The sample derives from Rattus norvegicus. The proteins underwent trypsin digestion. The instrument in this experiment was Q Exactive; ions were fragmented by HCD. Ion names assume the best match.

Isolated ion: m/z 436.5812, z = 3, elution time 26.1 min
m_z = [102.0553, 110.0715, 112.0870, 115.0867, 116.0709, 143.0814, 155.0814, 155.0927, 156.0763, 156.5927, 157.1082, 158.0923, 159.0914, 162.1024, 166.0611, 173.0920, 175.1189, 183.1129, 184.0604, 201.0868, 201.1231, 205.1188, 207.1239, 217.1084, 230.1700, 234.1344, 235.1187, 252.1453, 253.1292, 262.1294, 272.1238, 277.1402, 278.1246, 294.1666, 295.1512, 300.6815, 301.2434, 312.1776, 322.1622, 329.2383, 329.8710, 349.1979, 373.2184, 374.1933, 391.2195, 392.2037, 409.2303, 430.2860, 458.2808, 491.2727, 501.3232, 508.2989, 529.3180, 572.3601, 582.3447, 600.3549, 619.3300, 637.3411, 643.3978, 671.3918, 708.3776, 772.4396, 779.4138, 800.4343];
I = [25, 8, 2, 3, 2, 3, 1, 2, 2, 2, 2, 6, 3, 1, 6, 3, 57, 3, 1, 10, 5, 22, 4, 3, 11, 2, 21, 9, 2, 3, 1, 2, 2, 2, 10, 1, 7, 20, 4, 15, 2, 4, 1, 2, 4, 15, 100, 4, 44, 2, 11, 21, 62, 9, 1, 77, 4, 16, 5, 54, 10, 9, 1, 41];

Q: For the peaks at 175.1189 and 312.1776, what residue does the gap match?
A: The observed gap, 137.0587, agrees with the residue mass of histidine (H), 137.0589.

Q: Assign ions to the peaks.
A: imm E 102.0553, imm H 110.0715, imm R-17 112.0870, int(AA-28) 115.0867, int(AA) 143.0814, y2(2+) 156.5927, y1-18 157.1082, y1-17 158.0923, int(EA-28) 173.0920, y1 175.1189, int(EA) 201.0868, y3(2+) 205.1188, int(PH-28) 207.1239, tag ion 230.1700, int(PH) 235.1187, int(EAA) 272.1238, y2-18 294.1666, y2-17 295.1512, a1 301.2434, y2 312.1776, b1 329.2383, y3-18 391.2195, y3-17 392.2037, y3 409.2303, a2 430.2860, b2 458.2808, y4-17 491.2727, a3 501.3232, y4 508.2989, b3 529.3180, a4 572.3601, b4-18 582.3447, b4 600.3549, y5-18 619.3300, y5 637.3411, a5 643.3978, b5 671.3918, y6 708.3776, a6 772.4396, y7 779.4138, b6 800.4343

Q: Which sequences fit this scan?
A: {"(tmt)-VEAAAEVPHR": 0.99}

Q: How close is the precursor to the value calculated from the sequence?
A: The mass error is +1.6 ppm, as the calculated m/z is 436.5805.

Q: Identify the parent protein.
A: Centrosomal protein 170 (Cep170, A0A0G2K315), residues 143 to 152 (other genes whose proteins hold it: 1).